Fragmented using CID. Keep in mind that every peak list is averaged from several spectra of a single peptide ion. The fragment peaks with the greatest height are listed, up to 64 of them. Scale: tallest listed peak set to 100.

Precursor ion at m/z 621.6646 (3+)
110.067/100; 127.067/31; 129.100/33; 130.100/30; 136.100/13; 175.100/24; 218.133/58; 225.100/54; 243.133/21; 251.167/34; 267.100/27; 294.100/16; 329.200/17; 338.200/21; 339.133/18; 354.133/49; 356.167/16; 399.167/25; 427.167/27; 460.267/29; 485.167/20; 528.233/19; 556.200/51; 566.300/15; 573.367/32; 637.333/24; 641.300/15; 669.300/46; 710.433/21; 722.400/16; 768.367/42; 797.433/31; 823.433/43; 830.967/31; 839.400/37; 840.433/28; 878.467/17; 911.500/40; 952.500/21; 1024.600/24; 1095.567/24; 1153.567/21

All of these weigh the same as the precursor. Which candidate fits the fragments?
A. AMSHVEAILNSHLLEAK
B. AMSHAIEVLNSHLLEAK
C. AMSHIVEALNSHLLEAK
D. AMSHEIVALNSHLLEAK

D.

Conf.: 0.99
Identified fragments:
129.100  y1-H2O
427.167  b4
460.267  y4
556.200  b5
573.367  y5
641.300  a6
669.300  b6
710.433  y6
768.367  b7
797.433  y7
823.433  b15(2+)
830.967  y15(2+)
839.400  b8
911.500  y8
952.500  b9
1024.600  y9
1153.567  b11